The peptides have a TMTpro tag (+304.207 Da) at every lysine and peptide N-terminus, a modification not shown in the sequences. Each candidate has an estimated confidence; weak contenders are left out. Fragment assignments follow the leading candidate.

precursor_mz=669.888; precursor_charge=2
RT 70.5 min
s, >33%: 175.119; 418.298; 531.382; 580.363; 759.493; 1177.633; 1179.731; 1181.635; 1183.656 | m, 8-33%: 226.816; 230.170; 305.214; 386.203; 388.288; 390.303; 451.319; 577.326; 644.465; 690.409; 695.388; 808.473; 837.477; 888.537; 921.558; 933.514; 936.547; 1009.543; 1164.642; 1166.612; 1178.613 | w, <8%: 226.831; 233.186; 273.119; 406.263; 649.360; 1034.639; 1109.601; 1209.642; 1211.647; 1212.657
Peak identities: 175.12 y1; 273.12 y2-17; 305.21 cleaved tag; 386.20 y3-17; 406.26 b1; 577.33 b3; 649.36 y5; 690.41 b4; 837.48 b5; 933.51 y8; 936.55 b6
Proposed peptide: TGNIFVLDR
P(correct): 0.99
Molecular formula: C54[13C]7H100N14[15N]2O17; Calculated mass: 1337.7628 Da; Share of listed intensity explained: 21%

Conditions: The sample was digested using trypsin. Mass spectrometer used: Orbitrap Fusion Lumos.